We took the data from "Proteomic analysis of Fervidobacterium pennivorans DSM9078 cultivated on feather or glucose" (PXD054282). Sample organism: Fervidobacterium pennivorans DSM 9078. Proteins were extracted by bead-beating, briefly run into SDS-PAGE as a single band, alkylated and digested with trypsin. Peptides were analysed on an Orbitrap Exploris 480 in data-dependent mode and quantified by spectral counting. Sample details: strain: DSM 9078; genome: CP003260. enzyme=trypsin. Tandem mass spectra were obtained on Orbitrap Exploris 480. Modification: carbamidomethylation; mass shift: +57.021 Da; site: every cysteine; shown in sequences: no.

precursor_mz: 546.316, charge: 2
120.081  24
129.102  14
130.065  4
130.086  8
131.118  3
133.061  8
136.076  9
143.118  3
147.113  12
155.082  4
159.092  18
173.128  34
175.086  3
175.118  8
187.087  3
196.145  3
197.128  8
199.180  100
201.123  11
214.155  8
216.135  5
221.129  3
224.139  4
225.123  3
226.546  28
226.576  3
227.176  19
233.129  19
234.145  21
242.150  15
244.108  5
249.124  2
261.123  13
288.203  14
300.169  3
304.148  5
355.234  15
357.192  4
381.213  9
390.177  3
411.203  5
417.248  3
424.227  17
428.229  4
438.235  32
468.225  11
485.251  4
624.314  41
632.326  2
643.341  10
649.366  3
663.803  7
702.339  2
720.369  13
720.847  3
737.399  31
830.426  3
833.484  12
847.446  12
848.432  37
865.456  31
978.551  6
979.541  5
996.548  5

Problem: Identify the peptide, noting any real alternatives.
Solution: LIQLWGFSK (0.99)

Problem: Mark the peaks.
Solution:
mz,ion
120.081,immonium F
129.102,y1-H2O
130.086,y1-NH3
147.113,y1
159.092,immonium W
199.180,a2
214.155,IQ-CO internal
216.135,y2-H2O
227.176,b2
234.145,y2
242.150,IQ internal
244.108,WG internal
300.169,LW internal
304.148,y5-NH3 2+
355.234,b3
357.192,LWG internal
381.213,y3
424.227,y7-H2O 2+
428.229,QLW internal
438.235,y4
485.251,QLWG internal
624.314,y5
720.369,y6-NH3
737.399,y6
847.446,y7-H2O
848.432,y7-NH3
865.456,y7

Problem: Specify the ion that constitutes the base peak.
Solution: m/z 199.180: a2, the first 2 residues (LI), charge 1+, minus CO.

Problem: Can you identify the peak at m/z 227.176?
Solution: The ion b2 accounts for m/z 227.176: the first 2 residues (LI), charge 1+.

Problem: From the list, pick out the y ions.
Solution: y1, y2, y3, y4, y5, y6 and y7.

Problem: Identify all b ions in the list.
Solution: b2 and b3.